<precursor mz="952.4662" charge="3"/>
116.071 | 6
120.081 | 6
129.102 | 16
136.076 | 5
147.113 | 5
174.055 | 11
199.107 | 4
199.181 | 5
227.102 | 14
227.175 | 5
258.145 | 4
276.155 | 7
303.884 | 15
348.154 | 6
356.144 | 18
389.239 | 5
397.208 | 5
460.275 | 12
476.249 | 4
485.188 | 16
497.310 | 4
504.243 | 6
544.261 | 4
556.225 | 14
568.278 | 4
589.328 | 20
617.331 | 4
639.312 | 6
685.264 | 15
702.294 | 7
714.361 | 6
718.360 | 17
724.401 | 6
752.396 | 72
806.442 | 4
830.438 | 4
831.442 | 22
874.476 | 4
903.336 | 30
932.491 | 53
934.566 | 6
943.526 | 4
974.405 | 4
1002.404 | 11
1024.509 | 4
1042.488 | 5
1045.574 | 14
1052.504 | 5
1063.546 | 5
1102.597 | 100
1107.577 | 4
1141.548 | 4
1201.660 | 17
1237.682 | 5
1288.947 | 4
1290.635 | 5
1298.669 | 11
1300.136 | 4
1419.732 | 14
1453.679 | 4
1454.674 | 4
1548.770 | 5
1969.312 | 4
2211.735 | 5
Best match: YKEFAIPEEEAEW[Dioxidation]VGLTLEEAIEK
P(correct): 90%
Mods: dioxidation on W13 | Calculated monoisotopic mass: 2854.3800 Da | Error: -1.1 ppm | Bonds covered: 15 of 23 | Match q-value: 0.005 | Source protein: Large ribosomal subunit protein bL28m (MRPL28, Q13084) | Location: 191-214 | Organism: Homo sapiens | Observed mass: 2854.377 Da | Stretches of unproven order: Y1-F4, P7-A11
What each peak is: 120.081: Imm-F | 129.102: y1-H2O | 136.076: Imm-Y | 147.113: y1 | 199.107: internal PE-CO | 227.102: internal PE | 258.145: y2-H2O | 276.155: y2 | 348.154: internal EFA | 356.144: internal PEE | 389.239: y3 | 460.275: y4 | 476.249: internal KEFA | 485.188: internal PEEE | 556.225: internal PEEEA | 568.278: b4 | 639.312: b5 | 685.264: internal PEEEAE | 718.360: y6 | 724.401: a6 | 752.396: b6 | 831.442: y7 | 932.491: y8 | 1045.574: y9 | 1052.504: y18^2+ | 1102.597: y10 | 1201.660: y11 | 1419.732: y12 | 1548.770: y13

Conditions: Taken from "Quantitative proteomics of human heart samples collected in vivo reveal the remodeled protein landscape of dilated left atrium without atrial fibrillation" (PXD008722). Organism(s): Homo sapiens. The sample: material: right atrium biopsy; clinical group: mitral valve regurgitation; fraction: 8. Proteolysis was carried out with trypsin. Acquired on Q Exactive with HCD.